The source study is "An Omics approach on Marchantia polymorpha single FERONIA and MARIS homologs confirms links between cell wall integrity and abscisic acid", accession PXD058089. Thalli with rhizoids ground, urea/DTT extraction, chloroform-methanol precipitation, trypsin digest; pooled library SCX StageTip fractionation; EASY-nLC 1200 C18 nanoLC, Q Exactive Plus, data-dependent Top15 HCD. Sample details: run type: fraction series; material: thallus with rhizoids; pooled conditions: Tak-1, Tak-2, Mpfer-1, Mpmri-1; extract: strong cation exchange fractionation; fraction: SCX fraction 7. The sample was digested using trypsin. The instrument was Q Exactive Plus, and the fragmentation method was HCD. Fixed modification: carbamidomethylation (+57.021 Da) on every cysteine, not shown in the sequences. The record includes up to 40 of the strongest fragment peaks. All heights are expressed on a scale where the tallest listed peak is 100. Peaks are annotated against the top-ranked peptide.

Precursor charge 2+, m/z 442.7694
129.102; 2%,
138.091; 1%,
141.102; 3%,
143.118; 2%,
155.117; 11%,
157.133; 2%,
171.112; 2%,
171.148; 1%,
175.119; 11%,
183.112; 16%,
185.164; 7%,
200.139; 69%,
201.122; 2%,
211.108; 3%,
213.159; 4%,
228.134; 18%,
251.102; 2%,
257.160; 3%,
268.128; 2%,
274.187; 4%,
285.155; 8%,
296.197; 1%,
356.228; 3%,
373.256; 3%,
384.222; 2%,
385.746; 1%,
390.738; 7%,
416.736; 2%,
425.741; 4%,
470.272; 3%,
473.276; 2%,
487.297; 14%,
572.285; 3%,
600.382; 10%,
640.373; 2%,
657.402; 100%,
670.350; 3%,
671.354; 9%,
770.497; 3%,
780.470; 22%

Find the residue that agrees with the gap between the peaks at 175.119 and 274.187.
That is a gap of 99.068, so it matches valine (V) (residue mass 99.068).

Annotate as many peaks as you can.
657.402 -> y6, 200.139 -> a2, 228.134 -> b2, 487.297 -> y4, 175.119 -> y1, 600.382 -> y5, 285.155 -> b3, 274.187 -> y2, 373.256 -> y3, 211.108 -> b2-NH3, 356.228 -> y3-NH3, 470.272 -> y4-NH3, 257.160 -> a3, 384.222 -> internal GLNV, 143.118 -> internal LG-CO, 171.112 -> internal LG, 268.128 -> b3-NH3, 640.373 -> y6-NH3, 385.746 -> y7 2+

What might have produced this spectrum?
NLGLNVVR (99%)